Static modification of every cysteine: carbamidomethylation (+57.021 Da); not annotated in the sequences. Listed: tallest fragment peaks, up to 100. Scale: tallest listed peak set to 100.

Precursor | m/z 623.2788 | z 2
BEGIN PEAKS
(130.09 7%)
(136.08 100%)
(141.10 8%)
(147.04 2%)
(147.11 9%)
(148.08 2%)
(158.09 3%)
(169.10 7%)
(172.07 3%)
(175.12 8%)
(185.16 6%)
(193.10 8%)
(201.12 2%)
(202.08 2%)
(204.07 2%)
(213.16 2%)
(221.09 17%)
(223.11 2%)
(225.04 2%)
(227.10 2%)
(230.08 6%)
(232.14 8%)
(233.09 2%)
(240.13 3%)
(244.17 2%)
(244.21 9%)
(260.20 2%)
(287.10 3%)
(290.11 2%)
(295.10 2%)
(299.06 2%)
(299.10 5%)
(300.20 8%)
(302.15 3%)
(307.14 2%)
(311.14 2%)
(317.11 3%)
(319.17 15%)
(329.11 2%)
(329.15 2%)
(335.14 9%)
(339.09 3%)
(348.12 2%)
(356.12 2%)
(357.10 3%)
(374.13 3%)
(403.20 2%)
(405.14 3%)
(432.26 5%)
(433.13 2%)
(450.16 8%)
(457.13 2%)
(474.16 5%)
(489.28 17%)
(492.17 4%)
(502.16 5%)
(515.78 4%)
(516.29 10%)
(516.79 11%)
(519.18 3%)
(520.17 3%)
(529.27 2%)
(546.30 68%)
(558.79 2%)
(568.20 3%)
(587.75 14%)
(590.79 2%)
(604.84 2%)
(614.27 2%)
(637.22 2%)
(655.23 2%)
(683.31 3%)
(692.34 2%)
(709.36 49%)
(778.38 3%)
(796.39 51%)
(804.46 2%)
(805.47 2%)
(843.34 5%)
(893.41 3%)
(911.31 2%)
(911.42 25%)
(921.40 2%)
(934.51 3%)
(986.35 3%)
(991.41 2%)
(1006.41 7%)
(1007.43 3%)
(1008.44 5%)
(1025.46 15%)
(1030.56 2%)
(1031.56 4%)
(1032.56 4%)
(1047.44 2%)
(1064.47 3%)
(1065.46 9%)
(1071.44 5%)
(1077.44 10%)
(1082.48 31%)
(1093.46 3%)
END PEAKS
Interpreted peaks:
y1	175.12
y2	232.14
y3	319.17
y4	432.26
y5	489.28
y6	546.30
y7	709.36
y8	796.39
y9	911.42
y10	1025.46
y11	1082.48
b2	221.09
b3	335.14
b4	450.16
b11	1071.44
y1-NH3	158.09
y3-NH3	302.15
y6-NH3	529.27
y7-NH3	692.34
y8-H2O	778.38
y9-H2O	893.41
y10-NH3	1008.44
y11-H2O	1064.47
y11-NH3	1065.46
b4-NH3	433.13
b5-H2O	519.18
b5-NH3	520.17
a2	193.10
a3	307.14
prec-H2O++	614.27
GN internal	172.07
LS internal	201.12
ND-CO internal	202.08
ND internal	230.08
GND internal	287.10
NDS-H2O internal	299.10
NDS internal	317.11
GNDS internal	374.13
immonium Y	136.08
Best candidate: YGNDSYGGLSGR 0.99
Modified residues: none
Molecular formula: C52H76N16O20
Precursor error: +0.7 ppm
Intensity explained: 69%
Bonds covered: 11 of 11
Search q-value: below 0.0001
Source protein: Tryptophanase, putative (EHI_111610, C4M571)
Position in protein: 359-370
Protein's organism: Entamoeba histolytica
Observed mass: 1244.543 Da
Order taken from the database: none

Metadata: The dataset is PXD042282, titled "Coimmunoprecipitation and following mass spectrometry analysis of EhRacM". Origin (species): Entamoeba histolytica HM-1:IMSS. Recorded for this sample: strain: HM-1:IMSS; material: trophozoites; genotype: HA-EhRacM overexpression; treatment: DSP crosslinking; medium: BIS medium; extract: anti-HA co-immunoprecipitation eluate. Proteolysis: trypsin. Acquisition was done on Orbitrap Fusion Lumos.